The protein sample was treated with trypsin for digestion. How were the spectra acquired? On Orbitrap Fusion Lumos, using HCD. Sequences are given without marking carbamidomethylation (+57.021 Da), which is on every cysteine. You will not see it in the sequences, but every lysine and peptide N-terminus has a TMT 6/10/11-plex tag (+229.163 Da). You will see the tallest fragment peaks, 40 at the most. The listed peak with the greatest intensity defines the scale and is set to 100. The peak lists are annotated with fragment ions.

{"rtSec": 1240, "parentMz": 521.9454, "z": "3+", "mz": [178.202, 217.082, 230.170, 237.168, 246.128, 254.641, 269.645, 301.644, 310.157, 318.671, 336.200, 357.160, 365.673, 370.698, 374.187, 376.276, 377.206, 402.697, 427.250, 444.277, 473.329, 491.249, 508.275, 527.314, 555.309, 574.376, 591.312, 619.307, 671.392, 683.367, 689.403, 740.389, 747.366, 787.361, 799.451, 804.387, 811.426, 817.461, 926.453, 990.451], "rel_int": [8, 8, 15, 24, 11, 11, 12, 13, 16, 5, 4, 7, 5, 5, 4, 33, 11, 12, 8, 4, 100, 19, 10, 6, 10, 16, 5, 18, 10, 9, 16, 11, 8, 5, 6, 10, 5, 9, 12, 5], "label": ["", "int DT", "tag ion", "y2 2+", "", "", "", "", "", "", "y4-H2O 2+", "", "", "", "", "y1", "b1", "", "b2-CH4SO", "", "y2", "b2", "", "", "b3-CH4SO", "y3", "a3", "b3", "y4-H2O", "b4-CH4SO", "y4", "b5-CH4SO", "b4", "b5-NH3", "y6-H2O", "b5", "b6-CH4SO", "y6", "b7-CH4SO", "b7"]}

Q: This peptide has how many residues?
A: It has 10 residues.

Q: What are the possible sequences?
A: M[+15.9949]NQQGADTPK
Certainty: high
Close rivals: nothing close

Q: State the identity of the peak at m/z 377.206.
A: m/z 377.206 is labelled b1, which refers to the first residue (M), charge 1+.

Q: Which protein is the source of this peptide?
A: SEC14-like protein 2 (Sec14l2, Q99J08), residues 394 to 403.

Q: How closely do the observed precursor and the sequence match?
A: Calc. m/z 521.9449, error +1.0 ppm.